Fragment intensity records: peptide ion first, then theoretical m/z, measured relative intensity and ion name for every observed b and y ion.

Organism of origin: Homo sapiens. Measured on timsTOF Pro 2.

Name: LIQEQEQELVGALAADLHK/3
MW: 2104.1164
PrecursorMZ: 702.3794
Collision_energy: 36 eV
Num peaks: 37
227.175 116 b2
284.172 81 y2
355.234 118 b3
384.224 87 y7^2+
397.256 47 y3
419.743 105 y8^2+
448.253 89 y9^2+
484.277 89 b4
497.788 154 y10^2+
512.283 129 y4
554.330 120 y11^2+
583.320 240 y5
612.335 174 b5
618.851 128 y12^2+
654.357 230 y6
682.880 67 y13^2+
741.378 157 b6
747.402 108 y14^2+
767.441 169 y7
811.431 123 y15^2+
838.478 255 y8
869.436 130 b7
875.952 84 y16^2+
895.500 999 y9
939.981 175 y17^2+
980.013 78 b18^2+
994.568 219 y10
996.523 60 y18^2+
998.479 113 b8
1107.652 135 y11
1111.563 96 b9
1210.631 85 b10
1236.695 31 y12
1267.653 95 b11
1338.690 49 b12
1364.753 50 y13
1493.796 55 y14

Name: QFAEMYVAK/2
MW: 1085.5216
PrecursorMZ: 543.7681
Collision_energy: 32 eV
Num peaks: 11
218.150 474 y2
276.134 60 b2
317.218 420 y3
347.171 229 b3
480.282 465 y4
611.322 335 y5
740.365 338 y6
770.318 241 b6
811.402 999 y7
940.423 238 b8
958.470 166 y8

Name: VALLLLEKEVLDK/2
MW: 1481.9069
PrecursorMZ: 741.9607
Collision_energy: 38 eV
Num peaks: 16
284.197 969 b3
397.281 669 b4
510.365 709 b5
603.335 959 y5
623.449 969 b6
731.430 999 y6
752.492 669 b7
860.472 889 y7
973.556 809 y8
1009.629 420 b9
1086.641 719 y9
1108.698 589 b10
1199.725 879 y10
1221.782 679 b11
1312.809 350 y11
1336.809 879 b12

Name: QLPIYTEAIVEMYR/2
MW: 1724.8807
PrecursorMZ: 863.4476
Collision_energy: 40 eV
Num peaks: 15
339.203 999 b3
452.287 500 b4
469.223 738 y3
598.265 411 y4
615.350 921 b5
697.334 727 y5
810.418 577 y6
881.455 583 y7
1010.498 605 y8
1029.562 439 b9
1111.545 522 y9
1274.609 721 y10
1387.693 539 y11
1388.713 172 b12
1484.745 494 y12

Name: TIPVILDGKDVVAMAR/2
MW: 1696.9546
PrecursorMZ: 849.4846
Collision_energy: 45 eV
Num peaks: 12
312.192 967 b3
637.428 331 b6
646.370 999 y6
761.397 903 y7
889.492 420 y8
946.514 700 y9
1061.541 490 y10
1151.667 401 b11
1174.625 426 y11
1287.709 528 y12
1386.777 687 y13
1483.830 490 y14

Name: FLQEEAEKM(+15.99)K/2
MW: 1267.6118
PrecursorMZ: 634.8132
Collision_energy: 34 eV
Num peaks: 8
261.160 811 b2
389.218 758 b3
422.243 999 y3
518.261 617 b4
622.323 852 y5
847.383 932 b7
880.408 523 y7
1008.467 965 y8

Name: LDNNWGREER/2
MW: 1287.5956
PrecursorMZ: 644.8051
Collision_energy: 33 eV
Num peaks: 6
304.162 885 y2
643.283 860 b5
646.327 999 y5
832.406 500 y6
985.449 670 b8
1114.491 405 b9

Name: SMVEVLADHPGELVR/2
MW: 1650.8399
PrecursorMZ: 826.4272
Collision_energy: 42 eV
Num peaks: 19
219.080 786 b2
318.148 427 b3
387.271 343 y3
447.191 859 b4
546.259 999 b5
573.336 739 y5
659.343 671 b6
670.388 541 y6
730.380 270 b7
807.447 557 y7
845.407 291 b8
922.474 286 y8
982.466 307 b9
993.511 99 y9
1106.595 661 y10
1205.664 552 y11
1334.706 229 y12
1378.667 437 b13
1433.775 463 y13

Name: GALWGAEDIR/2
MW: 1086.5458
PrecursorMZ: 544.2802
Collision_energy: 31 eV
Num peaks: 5
403.230 325 y3
532.273 999 y4
660.331 811 y6
846.410 525 y7
959.495 352 y8